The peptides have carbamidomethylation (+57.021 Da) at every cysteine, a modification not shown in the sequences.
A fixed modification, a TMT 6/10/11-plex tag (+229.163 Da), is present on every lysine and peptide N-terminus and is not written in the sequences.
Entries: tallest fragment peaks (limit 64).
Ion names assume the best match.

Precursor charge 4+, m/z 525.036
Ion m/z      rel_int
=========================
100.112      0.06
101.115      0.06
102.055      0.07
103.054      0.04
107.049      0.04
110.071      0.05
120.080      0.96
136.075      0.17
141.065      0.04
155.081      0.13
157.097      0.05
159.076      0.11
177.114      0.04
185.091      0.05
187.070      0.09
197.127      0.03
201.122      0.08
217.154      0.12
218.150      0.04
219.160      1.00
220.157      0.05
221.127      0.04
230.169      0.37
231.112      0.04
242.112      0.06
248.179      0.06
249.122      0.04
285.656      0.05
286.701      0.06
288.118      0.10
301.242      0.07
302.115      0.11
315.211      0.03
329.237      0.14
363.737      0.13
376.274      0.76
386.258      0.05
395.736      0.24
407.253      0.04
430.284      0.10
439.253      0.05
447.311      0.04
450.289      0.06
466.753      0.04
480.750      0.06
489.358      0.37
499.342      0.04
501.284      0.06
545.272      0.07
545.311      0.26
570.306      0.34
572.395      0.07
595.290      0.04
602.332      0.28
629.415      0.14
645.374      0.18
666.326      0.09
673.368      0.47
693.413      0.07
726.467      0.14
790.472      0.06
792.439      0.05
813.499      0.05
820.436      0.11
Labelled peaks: y1 (376.274) | y2 (489.358) | y4 (693.413) | y5 (790.472) | y5 2+ (395.736) | y6 2+ (439.253) | b1 (329.237) | b2 (430.284) | b3 (545.311) | b4 (602.332) | b5 (673.368) | b6 (820.436) | y3-CH4SO (572.395) | y4-CH4SO (629.415) | y5-CH4SO (726.467) | y5-CH4SO 2+ (363.737) | y6-CH4SO (813.499) | y6-CH4SO 2+ (407.253) | a1 (301.242) | a5 (645.374) | a6 (792.439) | internal TG-H2O (141.065) | internal PG (155.081) | internal SP-CO (157.097) | internal TG (159.076) | internal SP (185.091) | internal GE (187.070) | internal IS (201.122) | internal FT-CO (221.127) | internal FT-H2O (231.112) | internal SPG (242.112) | internal FT (249.122) | internal TGE (288.118) | internal PGM[Oxidation] (302.115) | imm E (102.055) | imm F (120.080) | cleaved tag (230.169)
Top hit: VTN[Deamidated]GAFTGEISPGM[Oxidation]IK (confidence 0.98)
Calculated monoisotopic mass: 2096.1229 Da
Backbone bonds with an ion: 11 of 15
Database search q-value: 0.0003
Protein: Triosephosphate isomerase (Tpi1, P17751)
Position in protein: 70-85
Organism: Mus musculus

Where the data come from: Source organism: Mus musculus. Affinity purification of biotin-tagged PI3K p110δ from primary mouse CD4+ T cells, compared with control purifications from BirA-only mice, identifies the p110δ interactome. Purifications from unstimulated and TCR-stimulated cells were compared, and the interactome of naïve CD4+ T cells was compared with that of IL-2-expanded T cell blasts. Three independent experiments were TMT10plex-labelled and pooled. Conditions of this sample: material: CD4+ T cell blasts; extract: streptavidin affinity purification; mixed: p110δ-AviTag vs control pull-down, unstimulated vs TCR-stimulated. Protease for the digest: trypsin. Instrument used: Q Exactive Plus. Fragmentation used: HCD.